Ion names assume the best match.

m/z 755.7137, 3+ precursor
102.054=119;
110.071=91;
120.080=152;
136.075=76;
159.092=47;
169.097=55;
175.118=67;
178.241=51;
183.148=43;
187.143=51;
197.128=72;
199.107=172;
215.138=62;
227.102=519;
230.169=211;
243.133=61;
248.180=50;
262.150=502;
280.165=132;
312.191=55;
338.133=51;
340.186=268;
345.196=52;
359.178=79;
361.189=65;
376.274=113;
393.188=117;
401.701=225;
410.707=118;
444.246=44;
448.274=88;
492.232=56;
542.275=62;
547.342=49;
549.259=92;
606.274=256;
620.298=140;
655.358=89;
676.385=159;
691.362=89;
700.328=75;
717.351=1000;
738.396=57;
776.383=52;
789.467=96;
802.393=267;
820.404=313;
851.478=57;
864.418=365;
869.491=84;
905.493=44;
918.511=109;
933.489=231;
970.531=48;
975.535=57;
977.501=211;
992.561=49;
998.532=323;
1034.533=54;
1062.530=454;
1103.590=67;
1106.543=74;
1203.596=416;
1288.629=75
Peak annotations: 175.118: y1, 262.150: y2, 549.259: y5, 620.298: y6, 717.351: y7, 359.178: y7 2+, 864.418: y8, 977.501: y9, 1106.543: y10, 1203.596: y11, 345.196: b1, 492.232: b2, 606.274: b3, 820.404: b5, 933.489: b6, 1062.530: b7, 1288.629: b9, 700.328: y7-NH3, 542.275: b3-CH4SO, 655.358: b4-CH4SO, 802.393: b5-H2O, 869.491: b6-CH4SO, 998.532: b7-CH4SO, 905.493: a6, 1034.533: a7, 169.097: internal PA, 187.143: internal LT-CO, 197.128: internal LT-H2O, 199.107: internal EP-CO, 215.138: internal LT, 227.102: internal EP, 243.133: internal LE, 340.186: internal LEP, 102.054: immonium E, 120.080: immonium F, 230.169: whole tag
Peptide call: (+229.16)-DM(+15.99)NLTLEPEIFPAATDSR
Probability: 99%
Modified residues: a TMT 6/10/11-plex tag on the N-terminus and oxidation on M2; Monoisotopic mass: 2264.1198 Da; Matched intensity: 76%; Bonds covered: 14 of 17; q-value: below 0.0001; Organism: Felis catus; Order taken from the database: L4-T5, A14-D16

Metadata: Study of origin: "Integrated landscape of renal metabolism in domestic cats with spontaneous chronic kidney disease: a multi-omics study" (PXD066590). This one is from Felis catus. Sample details: material: kidney cortex. Digestion enzyme: trypsin. Data were collected on Orbitrap Fusion Lumos.